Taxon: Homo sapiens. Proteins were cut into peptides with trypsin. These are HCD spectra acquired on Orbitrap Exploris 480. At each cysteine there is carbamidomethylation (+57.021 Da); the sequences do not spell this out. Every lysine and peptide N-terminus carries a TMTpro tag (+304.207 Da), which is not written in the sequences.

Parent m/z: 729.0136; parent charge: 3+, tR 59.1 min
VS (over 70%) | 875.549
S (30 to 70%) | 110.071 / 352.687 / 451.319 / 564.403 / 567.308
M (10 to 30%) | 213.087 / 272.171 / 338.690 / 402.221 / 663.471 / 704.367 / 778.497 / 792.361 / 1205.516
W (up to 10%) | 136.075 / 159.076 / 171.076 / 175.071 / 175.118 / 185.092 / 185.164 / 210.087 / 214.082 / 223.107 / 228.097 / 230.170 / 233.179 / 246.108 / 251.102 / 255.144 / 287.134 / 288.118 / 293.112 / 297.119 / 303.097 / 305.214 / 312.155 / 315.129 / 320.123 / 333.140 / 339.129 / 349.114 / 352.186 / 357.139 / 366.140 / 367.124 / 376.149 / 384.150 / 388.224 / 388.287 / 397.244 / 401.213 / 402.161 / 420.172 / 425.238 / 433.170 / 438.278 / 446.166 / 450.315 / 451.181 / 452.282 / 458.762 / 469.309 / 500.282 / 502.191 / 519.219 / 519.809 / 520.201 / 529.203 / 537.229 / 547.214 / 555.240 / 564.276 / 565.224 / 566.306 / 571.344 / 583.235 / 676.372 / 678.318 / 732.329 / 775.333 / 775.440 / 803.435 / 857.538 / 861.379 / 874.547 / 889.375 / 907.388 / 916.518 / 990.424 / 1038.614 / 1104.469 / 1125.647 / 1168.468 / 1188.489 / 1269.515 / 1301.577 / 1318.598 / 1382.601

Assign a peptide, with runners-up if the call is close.
FDHVITNM(+15.99)N(+0.98)NNYEPR
ID confidence: high

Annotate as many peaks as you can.
352.687,b3^2
567.308,b2
110.071,imm H
704.367,b3
272.171,y2
792.361,y6
402.221,b4^2
1205.516,y10-64
136.075,imm Y
907.388,y7
803.435,b4
1318.598,y11-64
676.372,a3
1104.469,y9-64
255.144,y2-17
990.424,y8-64
1269.515,y10
500.282,b6-18^2
175.118,y1
678.318,y5
305.214,cleaved tag
452.282,b1
732.329,y12-18^2
916.518,b5
566.306,b7^2
458.762,b5^2
775.440,a4
1168.468,y9
401.213,y3
889.375,y7-18
775.333,y6-17
1382.601,y11
564.276,y4

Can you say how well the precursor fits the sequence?
Since the calculated m/z is 729.0150, the error works out to -1.9 ppm.

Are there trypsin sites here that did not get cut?
None.

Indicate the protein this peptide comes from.
Complement C1q subcomponent subunit B (C1QB, P02746), residues 142 to 156.

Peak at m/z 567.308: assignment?
m/z 567.308 is due to b2, that is, the first 2 residues (FD), charge 1+.